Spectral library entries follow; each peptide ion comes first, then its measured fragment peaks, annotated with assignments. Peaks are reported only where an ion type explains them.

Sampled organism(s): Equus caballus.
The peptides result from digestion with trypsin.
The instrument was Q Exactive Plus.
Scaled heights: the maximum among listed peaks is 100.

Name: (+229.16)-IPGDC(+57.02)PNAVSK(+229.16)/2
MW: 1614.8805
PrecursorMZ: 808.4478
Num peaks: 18
133.04 2 immonium C(cam)
212.10 3 PN internal
230.17 100 tag ion
270.11 5 PGD internal
283.14 3 PNA internal
315.26 36 a1
343.25 43 b1
376.28 8 y1
430.14 6 PGDC(+57.02) internal
463.31 16 y2
562.37 6 y3
612.35 10 b4
633.41 5 y4
637.32 16 y10^2
772.39 2 b5
844.51 12 y6
1004.54 9 y7
1273.64 25 y10
Assignment confidence: confident, 99%